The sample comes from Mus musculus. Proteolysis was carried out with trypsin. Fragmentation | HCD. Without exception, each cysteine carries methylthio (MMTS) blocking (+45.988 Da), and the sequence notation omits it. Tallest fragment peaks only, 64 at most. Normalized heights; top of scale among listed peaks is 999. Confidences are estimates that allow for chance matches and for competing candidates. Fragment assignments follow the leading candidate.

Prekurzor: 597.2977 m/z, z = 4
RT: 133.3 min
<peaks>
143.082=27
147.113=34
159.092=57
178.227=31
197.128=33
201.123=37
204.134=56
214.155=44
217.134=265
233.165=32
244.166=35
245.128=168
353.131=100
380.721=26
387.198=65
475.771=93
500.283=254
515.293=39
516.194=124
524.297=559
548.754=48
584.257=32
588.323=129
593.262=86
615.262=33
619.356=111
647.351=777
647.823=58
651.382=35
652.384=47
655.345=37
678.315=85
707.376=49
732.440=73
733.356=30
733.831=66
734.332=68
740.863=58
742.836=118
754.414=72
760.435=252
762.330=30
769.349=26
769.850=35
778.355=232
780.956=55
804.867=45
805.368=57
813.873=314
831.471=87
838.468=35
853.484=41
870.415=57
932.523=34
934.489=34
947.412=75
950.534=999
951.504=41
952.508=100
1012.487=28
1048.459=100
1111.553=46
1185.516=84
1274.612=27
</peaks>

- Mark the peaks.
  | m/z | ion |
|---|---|
| 143.082 | internal AA |
| 147.113 | y1 |
| 204.134 | y2 |
| 353.131 | y3 |
| 380.721 | b6++ |
| 387.198 | b3 |
| 500.283 | b4 |
| 516.194 | y4 |
| 584.257 | y10-H2O++ |
| 593.262 | y10++ |
| 615.262 | y5 |
| 619.356 | a5 |
| 647.351 | b5 |
| 678.315 | y12++ |
| 732.440 | a6 |
| 733.831 | y13-H2O++ |
| 734.332 | y13-H2O++ isotope |
| 742.836 | y13++ |
| 760.435 | b6 |
| 762.330 | y6 |
| 769.349 | y14-H2O++ |
| 769.850 | y14-H2O++ isotope |
| 778.355 | y14++ |
| 804.867 | y15-H2O++ |
| 805.368 | y15-H2O++ isotope |
| 813.873 | y15++ |
| 831.471 | b7 |
| 870.415 | y16++ |
| 947.412 | y8 |
| 1048.459 | y9 |
| 1185.516 | y10 |

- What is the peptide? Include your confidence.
  RTELFIAAEGIHTGQFVYCGK, confident
Probably mixed in: FPPVVFYTPK [z=2] - y2 244.166, b2 245.128, y5 655.345, y6 754.414, y7 853.484, y8 950.534